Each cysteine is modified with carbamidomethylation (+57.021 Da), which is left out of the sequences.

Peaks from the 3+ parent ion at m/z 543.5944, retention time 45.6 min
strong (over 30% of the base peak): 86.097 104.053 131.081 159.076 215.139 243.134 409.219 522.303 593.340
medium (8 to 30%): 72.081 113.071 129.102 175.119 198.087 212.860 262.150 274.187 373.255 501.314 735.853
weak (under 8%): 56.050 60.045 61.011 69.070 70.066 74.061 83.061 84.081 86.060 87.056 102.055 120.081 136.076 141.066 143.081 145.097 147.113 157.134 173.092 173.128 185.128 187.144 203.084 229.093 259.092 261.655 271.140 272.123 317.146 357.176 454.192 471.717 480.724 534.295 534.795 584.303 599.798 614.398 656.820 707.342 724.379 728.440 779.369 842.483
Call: ASGTNDKSGSMAIFSR
Conf.: 99%
Mods: none
Elemental formula: C66H109N21O25S
Calculated monoisotopic mass: 1627.7624 Da
Share of listed intensity explained: 63%
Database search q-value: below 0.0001
Source protein: Multifunctional fusion protein (CNAG_05602, J9W469)
Location: 507-522
Taxon: Cryptococcus neoformans
Neutral mass: 1627.761 Da
What each peak is:
- Imm-L/I, 86.097
- y3, 409.219
- y4, 522.303
- b2, 159.076
- y5, 593.340
- a2, 131.081
- Imm-M, 104.053
- y1, 175.119
- y14(2+), 735.853
- b3-18, 198.087
- y2, 262.150
- internal AI-28, 157.134
- Imm-S, 60.045
- internal AI, 185.128
- y12(2+), 656.820
- Imm-K-17, 84.081
- Imm-F, 120.081
- y4(2+), 261.655
- y6, 724.379
- Imm-N, 87.056
- y15(2+), 779.369
- b2-18, 141.066
- y13(2+), 707.342
- y11(2+), 599.798
- Imm-T, 74.061
- b4, 317.146
- internal MA, 203.084
Probably mixed in: IENNLQVVR/2 at m/z 542.81, with b2 243.134, y2 274.187, b3 357.176, y3 373.255, y4 501.314, b5 584.303, y5 614.398, y6 728.440, y7 842.483

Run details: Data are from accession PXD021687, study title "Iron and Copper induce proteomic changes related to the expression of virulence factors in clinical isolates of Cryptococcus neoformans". Material from Cryptococcus neoformans VNI was analysed. Recorded for this sample: strain: clinical isolate 2807 (VNI); material: cytoplasmic protein extract of yeast cells; medium: minimal medium. Digest: trypsin. Mass spectrometer: Q Exactive HF.